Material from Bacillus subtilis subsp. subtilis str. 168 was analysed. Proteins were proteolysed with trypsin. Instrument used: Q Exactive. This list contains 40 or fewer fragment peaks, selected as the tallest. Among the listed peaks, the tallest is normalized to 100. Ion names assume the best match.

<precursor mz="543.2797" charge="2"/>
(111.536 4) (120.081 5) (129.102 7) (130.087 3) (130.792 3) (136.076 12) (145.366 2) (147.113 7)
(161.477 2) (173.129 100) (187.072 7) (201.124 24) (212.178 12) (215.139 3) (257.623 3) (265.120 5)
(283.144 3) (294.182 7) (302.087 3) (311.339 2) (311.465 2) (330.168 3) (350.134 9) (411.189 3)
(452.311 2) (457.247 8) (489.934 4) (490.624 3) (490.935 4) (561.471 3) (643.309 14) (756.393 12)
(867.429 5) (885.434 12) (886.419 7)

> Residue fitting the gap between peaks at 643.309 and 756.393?
The interval measures 113.084 and matches leucine or isoleucine (L/I), residue mass 113.084.

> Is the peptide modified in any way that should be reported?
No reportable modification.

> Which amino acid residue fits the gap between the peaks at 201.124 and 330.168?
The gap comes to 129.044. The residue that fits is glutamate (E), residue mass 129.043.

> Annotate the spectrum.
imm. F = 120.081 | y1-H2O = 129.102 | y1-NH3 = 130.087 | imm. Y = 136.076 | y1 = 147.113 | a2 = 173.129 | int(GE) = 187.072 | b2 = 201.124 | y2 = 294.182 | b3 = 330.168 | int(GEY) = 350.134 | y3 = 457.247 | y5 = 643.309 | y6 = 756.393 | y7-H2O = 867.429 | y7 = 885.434

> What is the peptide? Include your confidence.
1. SLELGEYFK (0.99)

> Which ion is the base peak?
The identity of the m/z 173.129 peak is a2: the first 2 residues (SL), charge 1+, minus CO.

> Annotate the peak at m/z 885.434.
The signal at m/z 885.434 is annotated y7: the last 7 residues (ELGEYFK), charge 1+.

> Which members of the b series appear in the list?
b2 and b3.

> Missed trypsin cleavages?
None were missed.